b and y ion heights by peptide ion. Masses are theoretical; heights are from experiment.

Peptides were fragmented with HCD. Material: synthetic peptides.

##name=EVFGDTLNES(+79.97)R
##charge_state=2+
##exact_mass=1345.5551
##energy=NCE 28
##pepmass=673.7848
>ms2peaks
175.119 : 16 y(1); 229.118 : 66 b(2); 559.729 : 38 y(9)++; 585.203 : 40 y(4); 698.287 : 32 y(5)
799.335 : 50 y(6); 914.362 : 35 y(7); 971.383 : 90 y(8); 1118.451 : 100 y(9)
//

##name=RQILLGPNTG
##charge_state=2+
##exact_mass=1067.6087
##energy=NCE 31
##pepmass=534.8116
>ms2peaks
177.087 : 20 y(2); 388.183 : 14 y(4); 398.251 : 10 b(3); 445.204 : 10 y(5); 497.296 : 15 b(9)++
511.335 : 35 b(4); 624.419 : 72 b(5); 681.441 : 100 b(6); 892.536 : 38 b(8)
//

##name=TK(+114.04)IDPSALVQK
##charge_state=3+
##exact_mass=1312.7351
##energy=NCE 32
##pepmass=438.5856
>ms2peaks
147.113 : 38 y(1); 229.142 : 1 b(3)++; 244.166 : 10 y(4)++; 275.171 : 56 y(2); 286.656 : 11 b(4)++
335.182 : 2 b(5)++; 344.193 : 51 b(2); 371.727 : 24 y(7)++; 374.240 : 80 y(3); 457.277 : 28 b(3)
487.324 : 69 y(4); 558.361 : 84 y(5); 572.304 : 100 b(4); 645.393 : 38 y(6); 669.357 : 10 b(5)
742.446 : 23 y(7); 756.389 : 17 b(6); 827.426 : 23 b(7); 857.473 : 3 y(8); 940.510 : 2 b(8)
//

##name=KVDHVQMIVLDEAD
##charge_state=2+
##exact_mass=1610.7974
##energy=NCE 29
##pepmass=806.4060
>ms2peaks
134.045 : 25 y(1); 205.082 : 40 y(2); 228.171 : 2 b(2); 334.124 : 13 y(3); 343.198 : 4 b(3)
419.716 : 37 b(7)++; 449.151 : 11 y(4); 476.258 : 95 b(8)++; 480.257 : 13 b(4); 525.792 : 100 b(9)++
562.235 : 18 y(5); 579.325 : 32 b(5); 582.334 : 32 b(10)++; 635.311 : 2 y(11)++; 639.847 : 87 b(11)++
661.304 : 10 y(6); 692.824 : 2 y(12)++; 704.369 : 37 b(12)++; 707.383 : 24 b(6); 739.887 : 15 b(13)++
774.388 : 4 y(7); 838.424 : 43 b(7); 905.428 : 2 y(8); 951.508 : 85 b(8); 1050.576 : 83 b(9)
1163.661 : 39 b(10); 1269.614 : 2 y(11); 1278.688 : 20 b(11); 1407.730 : 5 b(12)
//

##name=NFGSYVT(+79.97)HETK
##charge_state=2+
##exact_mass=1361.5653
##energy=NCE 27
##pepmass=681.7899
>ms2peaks
147.113 : 12 y(1); 248.160 : 24 y(2); 262.119 : 69 b(2); 319.140 : 20 b(3); 377.203 : 7 y(3)
406.172 : 13 b(4); 479.208 : 3 y(7)++; 514.262 : 15 y(4); 522.724 : 7 y(8)++; 551.234 : 57 y(9)++
569.235 : 3 b(5); 624.768 : 57 y(10)++; 668.304 : 4 b(6); 695.276 : 13 y(5); 794.344 : 13 y(6)
957.408 : 24 y(7); 1044.440 : 25 y(8); 1101.461 : 100 y(9); 1115.419 : 7 b(9); 1216.467 : 5 b(10)
//

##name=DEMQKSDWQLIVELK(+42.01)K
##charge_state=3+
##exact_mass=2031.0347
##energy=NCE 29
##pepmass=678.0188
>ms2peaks
147.113 : 9 y(1); 245.077 : 39 b(2); 317.218 : 24 y(2); 329.710 : 4 y(5)++; 376.117 : 8 b(3)
386.252 : 4 y(6)++; 430.302 : 27 y(3); 504.176 : 4 b(4); 510.708 : 11 b(8)++; 559.345 : 44 y(4)
574.737 : 27 b(9)++; 631.280 : 17 b(10)++; 658.413 : 100 y(5); 764.940 : 4 y(12)++; 771.497 : 77 y(6)
834.330 : 25 b(7); 884.582 : 51 y(7); 894.490 : 9 y(14)++; 1012.640 : 4 y(8); 1020.409 : 18 b(8)
1148.468 : 26 b(9); 1261.552 : 15 b(10)
//

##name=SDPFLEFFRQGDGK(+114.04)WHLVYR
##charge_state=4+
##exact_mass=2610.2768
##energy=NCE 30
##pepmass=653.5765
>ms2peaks
175.119 : 5 y(1); 203.066 : 19 b(2); 300.119 : 3 b(3); 338.182 : 3 y(2); 344.200 : 4 y(5)++
437.251 : 8 y(3); 447.187 : 2 b(4); 543.618 : 2 y(12)+++; 550.335 : 10 y(4); 558.309 : 1 y(7)++
560.271 : 2 b(5); 586.820 : 16 y(8)++; 592.641 : 5 y(13)+++; 641.664 : 21 y(14)+++; 644.333 : 3 y(9)++
672.844 : 2 y(10)++; 684.678 : 48 y(15)+++; 687.394 : 9 y(5); 722.373 : 100 y(16)+++; 736.873 : 1 y(11)++
771.396 : 68 y(17)+++; 803.747 : 57 y(18)+++; 814.924 : 3 y(12)++; 873.473 : 6 y(6); 888.458 : 6 y(13)++
961.992 : 9 y(14)++; 1026.514 : 11 y(15)++; 1083.056 : 9 y(16)++; 1156.590 : 4 y(17)++
//